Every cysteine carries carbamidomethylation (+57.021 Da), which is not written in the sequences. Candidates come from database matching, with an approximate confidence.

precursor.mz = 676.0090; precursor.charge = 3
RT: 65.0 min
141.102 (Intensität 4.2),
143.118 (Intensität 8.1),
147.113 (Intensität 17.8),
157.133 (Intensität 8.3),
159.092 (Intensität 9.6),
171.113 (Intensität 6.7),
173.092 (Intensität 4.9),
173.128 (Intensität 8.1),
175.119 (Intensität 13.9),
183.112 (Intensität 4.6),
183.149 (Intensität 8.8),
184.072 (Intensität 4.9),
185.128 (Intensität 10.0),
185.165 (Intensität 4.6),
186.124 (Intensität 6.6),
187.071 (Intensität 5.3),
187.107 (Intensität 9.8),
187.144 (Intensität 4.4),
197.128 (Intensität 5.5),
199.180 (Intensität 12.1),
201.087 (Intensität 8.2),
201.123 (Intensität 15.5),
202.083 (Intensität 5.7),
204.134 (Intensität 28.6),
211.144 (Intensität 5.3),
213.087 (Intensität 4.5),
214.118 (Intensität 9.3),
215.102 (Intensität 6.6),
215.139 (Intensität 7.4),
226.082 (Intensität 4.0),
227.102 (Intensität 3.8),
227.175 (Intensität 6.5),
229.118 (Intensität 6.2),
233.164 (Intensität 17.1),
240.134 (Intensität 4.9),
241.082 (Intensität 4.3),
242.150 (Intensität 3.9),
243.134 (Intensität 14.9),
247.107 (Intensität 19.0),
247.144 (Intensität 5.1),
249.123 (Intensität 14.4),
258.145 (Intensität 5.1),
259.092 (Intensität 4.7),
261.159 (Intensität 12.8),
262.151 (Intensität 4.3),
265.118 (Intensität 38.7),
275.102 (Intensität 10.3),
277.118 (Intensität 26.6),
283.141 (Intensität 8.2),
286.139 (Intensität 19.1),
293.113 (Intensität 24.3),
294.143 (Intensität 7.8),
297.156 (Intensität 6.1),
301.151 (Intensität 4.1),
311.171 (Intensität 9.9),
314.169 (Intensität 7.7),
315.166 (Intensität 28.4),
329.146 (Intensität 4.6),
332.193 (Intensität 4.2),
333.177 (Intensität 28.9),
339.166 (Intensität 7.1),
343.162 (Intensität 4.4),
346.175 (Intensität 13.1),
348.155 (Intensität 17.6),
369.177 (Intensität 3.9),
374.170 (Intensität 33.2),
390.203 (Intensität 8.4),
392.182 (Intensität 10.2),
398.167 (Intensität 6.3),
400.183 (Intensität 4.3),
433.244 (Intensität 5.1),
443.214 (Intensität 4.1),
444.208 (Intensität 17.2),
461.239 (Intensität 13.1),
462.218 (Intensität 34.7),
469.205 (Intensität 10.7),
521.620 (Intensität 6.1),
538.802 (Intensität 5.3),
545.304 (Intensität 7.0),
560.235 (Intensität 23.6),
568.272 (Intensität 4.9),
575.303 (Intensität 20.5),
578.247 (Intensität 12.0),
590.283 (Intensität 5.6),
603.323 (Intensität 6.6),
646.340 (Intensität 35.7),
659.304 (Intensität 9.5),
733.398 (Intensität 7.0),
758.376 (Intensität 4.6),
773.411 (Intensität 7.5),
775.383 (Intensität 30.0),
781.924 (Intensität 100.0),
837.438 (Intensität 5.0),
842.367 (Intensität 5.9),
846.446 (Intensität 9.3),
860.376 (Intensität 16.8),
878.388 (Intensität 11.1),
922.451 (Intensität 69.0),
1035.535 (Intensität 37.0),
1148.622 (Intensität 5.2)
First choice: EYVADVNSIIFEAIEQ[Deamidated]GK
Probability correct: 98%
Formula: C91H140N20O32; Matched intensity: 70%; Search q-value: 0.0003
Marked peaks:
147.11: y1
204.13: y2
333.18: y3
462.22: y4
575.30: y5
646.34: y6
775.38: y7
922.45: y8
1035.54: y9
1148.62: y10
293.11: b2
392.18: b3
578.25: b5
878.39: b8
186.12: y2-H2O
187.11: y2-NH3
315.17: y3-H2O
444.21: y4-H2O
275.10: b2-H2O
374.17: b3-H2O
560.24: b5-H2O
659.30: b6-H2O
860.38: b8-H2O
265.12: a2
143.12: int(VA-CO)
157.13: int(AI-CO)
171.11: int(VA)
173.09: int(EA-CO)
173.13: int(SI-CO)
183.11: int(SI-H2O)
184.07: int(NS-H2O)
185.13: int(AI)
187.07: int(AD)
199.18: int(II-CO)
201.09: int(EA)
201.12: int(SI)
202.08: int(NS)
214.12: int(VN)
215.10: int(DV)
215.14: int(IE-CO)
227.18: int(II)
233.16: int(IF-CO)
241.08: int(EQ[Deamidated]-H2O)
243.13: int(IE)
249.12: int(FE-CO)
259.09: int(EQ[Deamidated])
261.16: int(IF)
277.12: int(FE)
283.14: int(VNS-H2O)
286.14: int(VAD)
301.15: int(VNS)
314.17: int(EAI)
329.15: int(DVN)
348.16: int(FEA)
390.20: int(IFE)
400.18: int(ADVN)
443.21: int(EAIE)
461.24: int(IFEA)

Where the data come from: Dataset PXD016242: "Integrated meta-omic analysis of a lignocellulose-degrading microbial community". Sample details: organism: SEM1b microbial consortium (Ruminiclostridium thermocellum, Coprothermobacter proteolyticus, Methanothermobacter thermautotrophicus and others); material: cells from culture; medium: spruce cellulose medium; time: 23 h. Cleaved with trypsin. The fragmentation method was HCD, and the measurements were made on Q Exactive.